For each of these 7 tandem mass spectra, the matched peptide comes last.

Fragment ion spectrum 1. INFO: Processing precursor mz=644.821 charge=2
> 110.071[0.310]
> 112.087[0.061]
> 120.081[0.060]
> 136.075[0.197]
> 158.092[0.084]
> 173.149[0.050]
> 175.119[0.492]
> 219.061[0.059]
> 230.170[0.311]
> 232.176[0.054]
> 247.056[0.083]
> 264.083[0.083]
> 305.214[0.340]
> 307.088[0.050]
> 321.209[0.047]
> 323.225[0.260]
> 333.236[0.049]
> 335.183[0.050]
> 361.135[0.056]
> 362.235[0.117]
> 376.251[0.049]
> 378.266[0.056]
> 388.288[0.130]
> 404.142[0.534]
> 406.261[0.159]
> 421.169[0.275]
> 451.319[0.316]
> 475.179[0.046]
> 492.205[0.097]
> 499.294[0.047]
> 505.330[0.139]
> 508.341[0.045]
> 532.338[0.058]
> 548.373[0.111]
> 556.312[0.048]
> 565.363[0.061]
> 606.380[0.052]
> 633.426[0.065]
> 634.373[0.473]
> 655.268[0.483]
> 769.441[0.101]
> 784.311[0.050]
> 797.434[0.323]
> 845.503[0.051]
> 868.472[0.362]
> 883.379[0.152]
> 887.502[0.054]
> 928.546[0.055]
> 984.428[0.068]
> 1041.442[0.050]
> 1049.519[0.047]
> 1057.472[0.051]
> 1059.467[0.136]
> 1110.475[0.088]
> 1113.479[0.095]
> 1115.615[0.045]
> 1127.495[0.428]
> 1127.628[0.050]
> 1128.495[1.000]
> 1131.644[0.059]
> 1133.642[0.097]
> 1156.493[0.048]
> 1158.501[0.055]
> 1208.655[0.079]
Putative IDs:
* [+304.2071]-TVEYAPC[+45.9877]R - 90%
Taxon: Mus musculus
Peak assignments:
> 110.071[0.310] unassigned
> 112.087[0.061] imm. R-NH3
> 120.081[0.060] unassigned
> 136.075[0.197] imm. Y
> 158.092[0.084] y1-NH3
> 173.149[0.050] unassigned
> 175.119[0.492] y1
> 219.061[0.059] int(PC[+45.9877]-CO)
> 230.170[0.311] unassigned
> 232.176[0.054] unassigned
> 247.056[0.083] int(PC[+45.9877])
> 264.083[0.083] unassigned
> 305.214[0.340] cleaved tag
> 307.088[0.050] y2-NH3
> 321.209[0.047] unassigned
> 323.225[0.260] unassigned
> 333.236[0.049] unassigned
> 335.183[0.050] unassigned
> 361.135[0.056] unassigned
> 362.235[0.117] unassigned
> 376.251[0.049] unassigned
> 378.266[0.056] a1
> 388.288[0.130] unassigned
> 404.142[0.534] y3-NH3
> 406.261[0.159] b1
> 421.169[0.275] y3
> 451.319[0.316] unassigned
> 475.179[0.046] y4-NH3
> 492.205[0.097] y4
> 499.294[0.047] unassigned
> 505.330[0.139] b2
> 508.341[0.045] unassigned
> 532.338[0.058] unassigned
> 548.373[0.111] unassigned
> 556.312[0.048] unassigned
> 565.363[0.061] unassigned
> 606.380[0.052] a3
> 633.426[0.065] unassigned
> 634.373[0.473] b3
> 655.268[0.483] y5
> 769.441[0.101] a4
> 784.311[0.050] y6
> 797.434[0.323] b4
> 845.503[0.051] unassigned
> 868.472[0.362] b5
> 883.379[0.152] y7
> 887.502[0.054] unassigned
> 928.546[0.055] unassigned
> 984.428[0.068] unassigned
> 1041.442[0.050] unassigned
> 1049.519[0.047] unassigned
> 1057.472[0.051] unassigned
> 1059.467[0.136] unassigned
> 1110.475[0.088] unassigned
> 1113.479[0.095] unassigned
> 1115.615[0.045] unassigned
> 1127.495[0.428] unassigned
> 1127.628[0.050] unassigned
> 1128.495[1.000] unassigned
> 1131.644[0.059] unassigned
> 1133.642[0.097] unassigned
> 1156.493[0.048] unassigned
> 1158.501[0.055] unassigned
> 1208.655[0.079] unassigned

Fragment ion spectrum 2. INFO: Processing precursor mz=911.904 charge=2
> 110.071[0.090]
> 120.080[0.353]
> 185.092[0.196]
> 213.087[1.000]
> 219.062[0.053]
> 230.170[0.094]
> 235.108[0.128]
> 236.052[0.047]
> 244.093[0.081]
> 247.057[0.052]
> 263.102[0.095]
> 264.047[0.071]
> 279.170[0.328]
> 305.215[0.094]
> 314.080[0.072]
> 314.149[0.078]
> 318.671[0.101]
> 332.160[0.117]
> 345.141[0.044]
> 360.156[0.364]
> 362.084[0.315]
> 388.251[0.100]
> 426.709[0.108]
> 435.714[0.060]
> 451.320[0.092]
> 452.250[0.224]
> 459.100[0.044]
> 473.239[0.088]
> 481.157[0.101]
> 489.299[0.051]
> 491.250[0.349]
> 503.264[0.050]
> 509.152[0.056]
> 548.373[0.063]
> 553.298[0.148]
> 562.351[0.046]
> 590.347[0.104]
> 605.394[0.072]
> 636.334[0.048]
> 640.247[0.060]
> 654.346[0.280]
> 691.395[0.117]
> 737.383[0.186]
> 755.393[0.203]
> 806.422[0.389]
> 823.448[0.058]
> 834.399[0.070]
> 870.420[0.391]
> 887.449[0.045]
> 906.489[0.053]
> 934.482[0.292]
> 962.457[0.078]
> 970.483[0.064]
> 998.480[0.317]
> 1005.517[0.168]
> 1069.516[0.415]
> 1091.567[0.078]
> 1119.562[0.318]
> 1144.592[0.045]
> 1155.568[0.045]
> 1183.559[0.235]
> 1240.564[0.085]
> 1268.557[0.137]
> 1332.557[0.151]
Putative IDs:
* [+304.2071]-M[+15.9949]TTTDQANC[+45.9877]PDFL - 90%
Taxon: Mus musculus
Peak assignments:
> 110.071[0.090] unassigned
> 120.080[0.353] imm. F
> 185.092[0.196] unassigned
> 213.087[1.000] unassigned
> 219.062[0.053] unassigned
> 230.170[0.094] unassigned
> 235.108[0.128] unassigned
> 236.052[0.047] unassigned
> 244.093[0.081] unassigned
> 247.057[0.052] unassigned
> 263.102[0.095] unassigned
> 264.047[0.071] unassigned
> 279.170[0.328] y2
> 305.215[0.094] cleaved tag
> 314.080[0.072] unassigned
> 314.149[0.078] unassigned
> 318.671[0.101] unassigned
> 332.160[0.117] unassigned
> 345.141[0.044] int(TDQ)
> 360.156[0.364] int(PDF)
> 362.084[0.315] int(C[+45.9877]PD)
> 388.251[0.100] unassigned
> 426.709[0.108] unassigned
> 435.714[0.060] unassigned
> 451.320[0.092] unassigned
> 452.250[0.224] b1
> 459.100[0.044] unassigned
> 473.239[0.088] y4-H2O
> 481.157[0.101] unassigned
> 489.299[0.051] b2-CH4SO
> 491.250[0.349] y4
> 503.264[0.050] unassigned
> 509.152[0.056] int(C[+45.9877]PDF)
> 548.373[0.063] unassigned
> 553.298[0.148] b2
> 562.351[0.046] unassigned
> 590.347[0.104] b3-CH4SO
> 605.394[0.072] unassigned
> 636.334[0.048] b3-H2O
> 640.247[0.060] y5
> 654.346[0.280] b3
> 691.395[0.117] b4-CH4SO
> 737.383[0.186] b4-H2O
> 755.393[0.203] b4
> 806.422[0.389] b5-CH4SO
> 823.448[0.058] unassigned
> 834.399[0.070] unassigned
> 870.420[0.391] b5
> 887.449[0.045] unassigned
> 906.489[0.053] unassigned
> 934.482[0.292] b6-CH4SO
> 962.457[0.078] unassigned
> 970.483[0.064] a6
> 998.480[0.317] b6
> 1005.517[0.168] b7-CH4SO
> 1069.516[0.415] b7
> 1091.567[0.078] unassigned
> 1119.562[0.318] b8-CH4SO
> 1144.592[0.045] unassigned
> 1155.568[0.045] a8
> 1183.559[0.235] b8
> 1240.564[0.085] unassigned
> 1268.557[0.137] b9-CH4SO
> 1332.557[0.151] b9

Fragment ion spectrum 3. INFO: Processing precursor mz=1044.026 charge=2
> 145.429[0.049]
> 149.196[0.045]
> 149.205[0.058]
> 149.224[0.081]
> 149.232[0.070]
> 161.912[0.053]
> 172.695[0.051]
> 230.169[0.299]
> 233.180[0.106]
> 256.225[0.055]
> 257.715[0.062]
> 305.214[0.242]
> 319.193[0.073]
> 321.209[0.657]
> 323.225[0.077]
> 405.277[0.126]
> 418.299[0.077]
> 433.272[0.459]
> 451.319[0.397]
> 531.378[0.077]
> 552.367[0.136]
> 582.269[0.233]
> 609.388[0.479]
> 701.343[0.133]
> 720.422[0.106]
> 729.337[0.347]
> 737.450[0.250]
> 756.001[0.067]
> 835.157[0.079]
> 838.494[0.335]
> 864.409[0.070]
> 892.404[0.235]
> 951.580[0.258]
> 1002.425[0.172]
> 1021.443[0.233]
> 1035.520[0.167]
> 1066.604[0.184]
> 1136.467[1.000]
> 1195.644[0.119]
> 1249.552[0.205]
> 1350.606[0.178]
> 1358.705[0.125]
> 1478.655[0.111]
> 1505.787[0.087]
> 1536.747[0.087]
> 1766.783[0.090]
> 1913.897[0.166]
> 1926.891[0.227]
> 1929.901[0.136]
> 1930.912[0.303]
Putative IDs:
* [+304.2071]-QC[+45.9877]FYEDITQGTK[+304.2071] - 90%
Taxon: Mus musculus
Peak assignments:
> 145.429[0.049] unassigned
> 149.196[0.045] unassigned
> 149.205[0.058] unassigned
> 149.224[0.081] unassigned
> 149.232[0.070] unassigned
> 161.912[0.053] unassigned
> 172.695[0.051] unassigned
> 230.169[0.299] unassigned
> 233.180[0.106] unassigned
> 256.225[0.055] unassigned
> 257.715[0.062] unassigned
> 305.214[0.242] cleaved tag
> 319.193[0.073] unassigned
> 321.209[0.657] unassigned
> 323.225[0.077] unassigned
> 405.277[0.126] a1
> 418.299[0.077] unassigned
> 433.272[0.459] b1
> 451.319[0.397] y1
> 531.378[0.077] unassigned
> 552.367[0.136] y2
> 582.269[0.233] b2
> 609.388[0.479] y3
> 701.343[0.133] a3
> 720.422[0.106] y4-NH3
> 729.337[0.347] b3
> 737.450[0.250] y4
> 756.001[0.067] unassigned
> 835.157[0.079] unassigned
> 838.494[0.335] y5
> 864.409[0.070] a4
> 892.404[0.235] b4
> 951.580[0.258] y6
> 1002.425[0.172] unassigned
> 1021.443[0.233] b5
> 1035.520[0.167] prec-NH3++
> 1066.604[0.184] y7
> 1136.467[1.000] b6
> 1195.644[0.119] y8
> 1249.552[0.205] b7
> 1350.606[0.178] b8
> 1358.705[0.125] y9
> 1478.655[0.111] b9
> 1505.787[0.087] y10
> 1536.747[0.087] unassigned
> 1766.783[0.090] unassigned
> 1913.897[0.166] unassigned
> 1926.891[0.227] unassigned
> 1929.901[0.136] unassigned
> 1930.912[0.303] unassigned

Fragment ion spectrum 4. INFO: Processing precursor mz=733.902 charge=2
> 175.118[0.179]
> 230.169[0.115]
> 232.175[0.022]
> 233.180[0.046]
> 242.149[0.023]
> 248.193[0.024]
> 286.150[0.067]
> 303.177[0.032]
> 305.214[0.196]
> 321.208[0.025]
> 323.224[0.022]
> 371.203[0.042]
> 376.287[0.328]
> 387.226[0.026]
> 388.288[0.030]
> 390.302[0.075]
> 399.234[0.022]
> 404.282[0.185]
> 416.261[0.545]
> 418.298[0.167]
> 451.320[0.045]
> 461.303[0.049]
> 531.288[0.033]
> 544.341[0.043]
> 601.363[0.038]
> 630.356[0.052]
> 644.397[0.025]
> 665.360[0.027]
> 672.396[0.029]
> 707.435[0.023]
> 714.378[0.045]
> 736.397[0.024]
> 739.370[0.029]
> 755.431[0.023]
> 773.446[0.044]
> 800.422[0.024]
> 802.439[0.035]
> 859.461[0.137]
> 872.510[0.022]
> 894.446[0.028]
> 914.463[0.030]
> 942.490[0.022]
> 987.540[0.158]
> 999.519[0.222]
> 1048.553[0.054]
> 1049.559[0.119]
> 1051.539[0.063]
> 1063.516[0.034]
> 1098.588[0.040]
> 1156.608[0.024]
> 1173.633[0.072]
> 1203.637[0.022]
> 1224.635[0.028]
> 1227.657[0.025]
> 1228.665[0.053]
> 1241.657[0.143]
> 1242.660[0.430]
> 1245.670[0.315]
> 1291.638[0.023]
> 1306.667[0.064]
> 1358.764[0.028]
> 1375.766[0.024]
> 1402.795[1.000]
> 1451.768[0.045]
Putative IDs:
* [TMTpro]-VGM[Oxidation]GATVDIQR - 99%
Calculated mass: 1465.7884 Da
Taxon: Mus musculus
Order not fixed by the main ion series: none
Peak assignments:
> 175.118[0.179] y1
> 230.169[0.115] unassigned
> 232.175[0.022] unassigned
> 233.180[0.046] unassigned
> 242.149[0.023] unassigned
> 248.193[0.024] unassigned
> 286.150[0.067] y2-NH3
> 303.177[0.032] y2
> 305.214[0.196] cleaved tag
> 321.208[0.025] unassigned
> 323.224[0.022] unassigned
> 371.203[0.042] unassigned
> 376.287[0.328] a1
> 387.226[0.026] unassigned
> 388.288[0.030] unassigned
> 390.302[0.075] unassigned
> 399.234[0.022] y3-NH3
> 404.282[0.185] b1
> 416.261[0.545] y3
> 418.298[0.167] unassigned
> 451.320[0.045] unassigned
> 461.303[0.049] b2
> 531.288[0.033] y4
> 544.341[0.043] b3-CH4SO
> 601.363[0.038] b4-CH4SO
> 630.356[0.052] y5
> 644.397[0.025] unassigned
> 665.360[0.027] b4
> 672.396[0.029] b5-CH4SO
> 707.435[0.023] unassigned
> 714.378[0.045] y6-NH3
> 736.397[0.024] b5
> 739.370[0.029] unassigned
> 755.431[0.023] unassigned
> 773.446[0.044] b6-CH4SO
> 800.422[0.024] unassigned
> 802.439[0.035] y7
> 859.461[0.137] y8
> 872.510[0.022] b7-CH4SO
> 894.446[0.028] unassigned
> 914.463[0.030] unassigned
> 942.490[0.022] unassigned
> 987.540[0.158] b8-CH4SO
> 999.519[0.222] y10-CH4SO
> 1048.553[0.054] unassigned
> 1049.559[0.119] unassigned
> 1051.539[0.063] b8
> 1063.516[0.034] y10
> 1098.588[0.040] unassigned
> 1156.608[0.024] unassigned
> 1173.633[0.072] unassigned
> 1203.637[0.022] unassigned
> 1224.635[0.028] unassigned
> 1227.657[0.025] unassigned
> 1228.665[0.053] unassigned
> 1241.657[0.143] unassigned
> 1242.660[0.430] unassigned
> 1245.670[0.315] unassigned
> 1291.638[0.023] unassigned
> 1306.667[0.064] unassigned
> 1358.764[0.028] unassigned
> 1375.766[0.024] unassigned
> 1402.795[1.000] unassigned
> 1451.768[0.045] unassigned

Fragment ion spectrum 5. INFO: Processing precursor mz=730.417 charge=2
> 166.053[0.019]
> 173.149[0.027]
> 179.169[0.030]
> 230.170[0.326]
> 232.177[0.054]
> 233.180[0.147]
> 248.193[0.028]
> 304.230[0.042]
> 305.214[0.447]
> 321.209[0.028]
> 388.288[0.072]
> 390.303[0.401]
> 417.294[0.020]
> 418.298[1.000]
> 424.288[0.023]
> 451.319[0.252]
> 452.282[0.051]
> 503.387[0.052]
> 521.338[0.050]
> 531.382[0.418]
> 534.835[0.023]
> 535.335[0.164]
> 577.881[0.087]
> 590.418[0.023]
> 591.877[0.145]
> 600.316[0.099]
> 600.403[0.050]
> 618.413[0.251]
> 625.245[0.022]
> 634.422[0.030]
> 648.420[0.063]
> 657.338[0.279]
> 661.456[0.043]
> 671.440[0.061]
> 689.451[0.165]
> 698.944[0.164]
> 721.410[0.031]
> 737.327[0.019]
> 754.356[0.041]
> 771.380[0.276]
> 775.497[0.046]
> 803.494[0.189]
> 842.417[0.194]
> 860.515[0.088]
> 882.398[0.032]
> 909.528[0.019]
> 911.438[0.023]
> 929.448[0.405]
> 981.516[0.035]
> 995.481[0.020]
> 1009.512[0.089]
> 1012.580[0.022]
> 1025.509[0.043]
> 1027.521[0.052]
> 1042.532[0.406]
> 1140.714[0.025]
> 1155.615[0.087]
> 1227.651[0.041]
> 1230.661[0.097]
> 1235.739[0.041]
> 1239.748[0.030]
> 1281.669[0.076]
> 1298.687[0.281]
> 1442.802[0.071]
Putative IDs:
* [+304.2071]-IISANGC[+45.9877]K[+304.2071] - 90%
Taxon: Mus musculus
Peak assignments:
> 166.053[0.019] unassigned
> 173.149[0.027] unassigned
> 179.169[0.030] unassigned
> 230.170[0.326] unassigned
> 232.177[0.054] unassigned
> 233.180[0.147] unassigned
> 248.193[0.028] unassigned
> 304.230[0.042] unassigned
> 305.214[0.447] cleaved tag
> 321.209[0.028] unassigned
> 388.288[0.072] unassigned
> 390.303[0.401] a1
> 417.294[0.020] unassigned
> 418.298[1.000] b1
> 424.288[0.023] unassigned
> 451.319[0.252] y1
> 452.282[0.051] unassigned
> 503.387[0.052] a2
> 521.338[0.050] unassigned
> 531.382[0.418] b2
> 534.835[0.023] unassigned
> 535.335[0.164] unassigned
> 577.881[0.087] unassigned
> 590.418[0.023] a3
> 591.877[0.145] unassigned
> 600.316[0.099] y2
> 600.403[0.050] b3-H2O
> 618.413[0.251] b3
> 625.245[0.022] unassigned
> 634.422[0.030] unassigned
> 648.420[0.063] unassigned
> 657.338[0.279] y3
> 661.456[0.043] a4
> 671.440[0.061] b4-H2O
> 689.451[0.165] b4
> 698.944[0.164] unassigned
> 721.410[0.031] prec-H2O++
> 737.327[0.019] unassigned
> 754.356[0.041] y4-NH3
> 771.380[0.276] y4
> 775.497[0.046] a5
> 803.494[0.189] b5
> 842.417[0.194] y5
> 860.515[0.088] b6
> 882.398[0.032] unassigned
> 909.528[0.019] unassigned
> 911.438[0.023] y6-H2O
> 929.448[0.405] y6
> 981.516[0.035] a7
> 995.481[0.020] unassigned
> 1009.512[0.089] b7
> 1012.580[0.022] unassigned
> 1025.509[0.043] y7-NH3
> 1027.521[0.052] unassigned
> 1042.532[0.406] y7
> 1140.714[0.025] unassigned
> 1155.615[0.087] unassigned
> 1227.651[0.041] unassigned
> 1230.661[0.097] unassigned
> 1235.739[0.041] unassigned
> 1239.748[0.030] unassigned
> 1281.669[0.076] unassigned
> 1298.687[0.281] unassigned
> 1442.802[0.071] unassigned

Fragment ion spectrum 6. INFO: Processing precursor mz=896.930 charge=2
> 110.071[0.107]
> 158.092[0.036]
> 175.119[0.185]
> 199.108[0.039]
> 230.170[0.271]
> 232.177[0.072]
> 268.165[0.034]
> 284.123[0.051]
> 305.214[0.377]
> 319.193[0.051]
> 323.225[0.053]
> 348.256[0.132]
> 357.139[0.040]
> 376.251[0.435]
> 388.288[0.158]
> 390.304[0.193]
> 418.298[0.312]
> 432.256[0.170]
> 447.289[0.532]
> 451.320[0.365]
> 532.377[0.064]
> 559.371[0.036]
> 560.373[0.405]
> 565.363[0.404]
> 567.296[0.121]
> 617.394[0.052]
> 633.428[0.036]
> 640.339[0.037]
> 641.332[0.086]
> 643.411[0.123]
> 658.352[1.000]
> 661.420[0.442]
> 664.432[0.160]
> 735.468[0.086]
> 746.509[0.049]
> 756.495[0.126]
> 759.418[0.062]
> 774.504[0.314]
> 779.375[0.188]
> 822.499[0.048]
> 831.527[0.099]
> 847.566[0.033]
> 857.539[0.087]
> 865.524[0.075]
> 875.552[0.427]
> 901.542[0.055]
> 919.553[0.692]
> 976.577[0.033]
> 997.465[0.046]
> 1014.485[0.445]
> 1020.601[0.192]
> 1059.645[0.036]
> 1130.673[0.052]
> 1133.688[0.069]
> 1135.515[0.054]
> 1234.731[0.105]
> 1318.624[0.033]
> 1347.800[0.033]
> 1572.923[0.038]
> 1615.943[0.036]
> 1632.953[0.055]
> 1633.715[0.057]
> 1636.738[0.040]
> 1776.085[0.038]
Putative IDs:
* [+304.2071]-IC[+45.9877]PDPGSDPEGSLR - 90%
Taxon: Mus musculus
Peak assignments:
> 110.071[0.107] unassigned
> 158.092[0.036] y1-NH3
> 175.119[0.185] y1
> 199.108[0.039] unassigned
> 230.170[0.271] unassigned
> 232.177[0.072] unassigned
> 268.165[0.034] unassigned
> 284.123[0.051] int(PEG)
> 305.214[0.377] cleaved tag
> 319.193[0.051] unassigned
> 323.225[0.053] unassigned
> 348.256[0.132] unassigned
> 357.139[0.040] int(DPGS)
> 376.251[0.435] unassigned
> 388.288[0.158] unassigned
> 390.304[0.193] a1
> 418.298[0.312] b1
> 432.256[0.170] y4
> 447.289[0.532] unassigned
> 451.320[0.365] unassigned
> 532.377[0.064] unassigned
> 559.371[0.036] unassigned
> 560.373[0.405] unassigned
> 565.363[0.404] unassigned
> 567.296[0.121] b2
> 617.394[0.052] unassigned
> 633.428[0.036] unassigned
> 640.339[0.037] y6-H2O
> 641.332[0.086] unassigned
> 643.411[0.123] unassigned
> 658.352[1.000] y6
> 661.420[0.442] unassigned
> 664.432[0.160] unassigned
> 735.468[0.086] unassigned
> 746.509[0.049] unassigned
> 756.495[0.126] unassigned
> 759.418[0.062] unassigned
> 774.504[0.314] unassigned
> 779.375[0.188] b4
> 822.499[0.048] unassigned
> 831.527[0.099] unassigned
> 847.566[0.033] unassigned
> 857.539[0.087] unassigned
> 865.524[0.075] unassigned
> 875.552[0.427] unassigned
> 901.542[0.055] unassigned
> 919.553[0.692] unassigned
> 976.577[0.033] unassigned
> 997.465[0.046] y10-NH3
> 1014.485[0.445] y10
> 1020.601[0.192] unassigned
> 1059.645[0.036] unassigned
> 1130.673[0.052] unassigned
> 1133.688[0.069] unassigned
> 1135.515[0.054] b8
> 1234.731[0.105] unassigned
> 1318.624[0.033] unassigned
> 1347.800[0.033] unassigned
> 1572.923[0.038] unassigned
> 1615.943[0.036] unassigned
> 1632.953[0.055] unassigned
> 1633.715[0.057] unassigned
> 1636.738[0.040] unassigned
> 1776.085[0.038] unassigned

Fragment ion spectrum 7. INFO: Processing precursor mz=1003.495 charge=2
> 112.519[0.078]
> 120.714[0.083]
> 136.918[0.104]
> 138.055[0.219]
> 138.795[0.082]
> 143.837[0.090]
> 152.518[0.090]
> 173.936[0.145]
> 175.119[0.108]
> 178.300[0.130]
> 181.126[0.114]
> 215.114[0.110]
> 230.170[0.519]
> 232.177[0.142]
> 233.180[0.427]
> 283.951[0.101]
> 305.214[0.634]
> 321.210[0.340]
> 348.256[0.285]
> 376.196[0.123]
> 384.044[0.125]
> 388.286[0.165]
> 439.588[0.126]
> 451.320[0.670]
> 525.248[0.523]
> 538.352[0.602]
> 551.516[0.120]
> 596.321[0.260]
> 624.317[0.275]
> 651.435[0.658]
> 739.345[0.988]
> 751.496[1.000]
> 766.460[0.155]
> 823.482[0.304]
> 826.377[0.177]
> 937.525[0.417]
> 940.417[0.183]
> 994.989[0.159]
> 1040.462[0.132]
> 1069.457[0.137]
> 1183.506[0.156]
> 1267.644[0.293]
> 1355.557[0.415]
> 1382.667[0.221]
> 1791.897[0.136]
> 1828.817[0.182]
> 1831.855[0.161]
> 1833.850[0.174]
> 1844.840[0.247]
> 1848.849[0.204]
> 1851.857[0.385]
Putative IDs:
* [+304.2071]-AC[+45.9877]VDSNENGDLSK[+304.2071] - 90%
Peak assignments:
> 112.519[0.078] unassigned
> 120.714[0.083] unassigned
> 136.918[0.104] unassigned
> 138.055[0.219] unassigned
> 138.795[0.082] unassigned
> 143.837[0.090] unassigned
> 152.518[0.090] unassigned
> 173.936[0.145] unassigned
> 175.119[0.108] unassigned
> 178.300[0.130] unassigned
> 181.126[0.114] unassigned
> 215.114[0.110] unassigned
> 230.170[0.519] unassigned
> 232.177[0.142] unassigned
> 233.180[0.427] unassigned
> 283.951[0.101] unassigned
> 305.214[0.634] cleaved tag
> 321.210[0.340] unassigned
> 348.256[0.285] a1
> 376.196[0.123] unassigned
> 384.044[0.125] unassigned
> 388.286[0.165] unassigned
> 439.588[0.126] unassigned
> 451.320[0.670] y1
> 525.248[0.523] b2
> 538.352[0.602] y2
> 551.516[0.120] unassigned
> 596.321[0.260] a3
> 624.317[0.275] b3
> 651.435[0.658] y3
> 739.345[0.988] b4
> 751.496[1.000] unassigned
> 766.460[0.155] y4
> 823.482[0.304] y5
> 826.377[0.177] b5
> 937.525[0.417] y6
> 940.417[0.183] b6
> 994.989[0.159] prec-NH3++
> 1040.462[0.132] unassigned
> 1069.457[0.137] b7
> 1183.506[0.156] b8
> 1267.644[0.293] y9
> 1355.557[0.415] b10
> 1382.667[0.221] y10
> 1791.897[0.136] unassigned
> 1828.817[0.182] unassigned
> 1831.855[0.161] unassigned
> 1833.850[0.174] unassigned
> 1844.840[0.247] unassigned
> 1848.849[0.204] unassigned
> 1851.857[0.385] unassigned

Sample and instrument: Taxon: Mus musculus. Tissue pulverised in liquid nitrogen; whole-tissue lysate in Laemmli buffer or low-soluble fraction after SDS/water washes; S-Trap trypsin digestion, TMT16plex labelling, high-pH RP fractionation; nano-LC C18 on Orbitrap Fusion Lumos, positive DDA. Proteolysis was carried out with trypsin. Data were collected on Orbitrap Fusion Lumos.